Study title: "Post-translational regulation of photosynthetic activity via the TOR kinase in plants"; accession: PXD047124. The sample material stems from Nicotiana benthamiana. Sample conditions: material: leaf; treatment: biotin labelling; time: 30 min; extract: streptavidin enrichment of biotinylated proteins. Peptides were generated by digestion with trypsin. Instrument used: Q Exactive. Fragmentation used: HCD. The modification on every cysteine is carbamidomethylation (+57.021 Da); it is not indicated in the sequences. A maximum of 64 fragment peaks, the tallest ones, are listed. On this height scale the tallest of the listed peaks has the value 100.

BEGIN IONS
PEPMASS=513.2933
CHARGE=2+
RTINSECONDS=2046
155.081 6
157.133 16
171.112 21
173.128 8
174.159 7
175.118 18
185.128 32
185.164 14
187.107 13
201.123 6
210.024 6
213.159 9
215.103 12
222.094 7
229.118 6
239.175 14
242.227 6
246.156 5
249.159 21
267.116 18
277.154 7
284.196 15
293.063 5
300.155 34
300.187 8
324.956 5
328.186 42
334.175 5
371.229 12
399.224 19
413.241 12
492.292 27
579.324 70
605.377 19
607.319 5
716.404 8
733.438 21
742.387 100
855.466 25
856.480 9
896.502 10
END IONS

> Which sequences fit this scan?
GLIYSFVAR [almost certain]

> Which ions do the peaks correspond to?
171.112 [b2], 175.118 [y1], 246.156 [y2], 284.196 [b3], 334.175 [int. SFV], 492.292 [y4], 579.324 [y5], 742.387 [y6], 855.466 [y7]

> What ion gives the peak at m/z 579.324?
Ion: y5. m/z: 579.324. Corresponds to the last 5 residues (SFVAR), charge 1+.

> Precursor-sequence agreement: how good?
The m/z should be 513.2926 in theory, so the error is +1.4 ppm.

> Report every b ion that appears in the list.
b2 and b3.